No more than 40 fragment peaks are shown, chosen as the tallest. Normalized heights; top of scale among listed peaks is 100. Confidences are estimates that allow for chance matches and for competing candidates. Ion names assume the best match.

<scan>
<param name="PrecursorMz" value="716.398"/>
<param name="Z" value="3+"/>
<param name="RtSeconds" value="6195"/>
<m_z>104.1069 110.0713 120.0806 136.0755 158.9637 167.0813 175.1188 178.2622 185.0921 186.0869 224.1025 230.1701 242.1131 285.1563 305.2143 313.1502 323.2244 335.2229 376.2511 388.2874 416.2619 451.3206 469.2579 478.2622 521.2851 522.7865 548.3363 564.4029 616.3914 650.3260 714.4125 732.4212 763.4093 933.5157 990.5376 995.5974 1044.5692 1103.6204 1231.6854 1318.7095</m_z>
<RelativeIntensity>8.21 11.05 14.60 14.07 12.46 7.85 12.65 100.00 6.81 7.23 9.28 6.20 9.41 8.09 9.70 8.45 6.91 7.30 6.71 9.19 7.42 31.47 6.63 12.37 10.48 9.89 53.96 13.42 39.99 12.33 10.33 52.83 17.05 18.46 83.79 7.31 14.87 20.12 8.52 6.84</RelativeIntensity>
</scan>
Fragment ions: y_1 (175.1188); y_4 (521.2851); y_5 (650.3260); y_6 (763.4093); y_8 (933.5157); y_9 (990.5376); y_10 (1103.6204); y_12 (1231.6854); y_13 (1318.7095); b_1 (376.2511); b_3 (548.3363); b_5 (732.4212); b_9 (1044.5692); b_5-H2O (714.4125); int. PS-H2O (167.0813); int. PS (185.0921); int. PSG-H2O (224.1025); int. PSG (242.1131); int. PSGA (313.1502); imm. F (120.0806); whole tag (305.2143)
Ranked matches:
1. [TMTpro]-AATPSPSGAIGGLLEQFAR	near certain, 99%
Modifications: a TMTpro tag on the N-terminus
Matched intensity: 55%
Precursor neutral mass: 2146.172 Da

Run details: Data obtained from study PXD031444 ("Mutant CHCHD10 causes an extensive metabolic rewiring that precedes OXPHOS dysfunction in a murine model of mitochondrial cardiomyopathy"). The analysed material came from Mus musculus. Conditions of this sample: material: heart. Proteolytic enzyme: trypsin. Fragmentation was carried out by HCD, with Orbitrap Fusion Lumos as the instrument.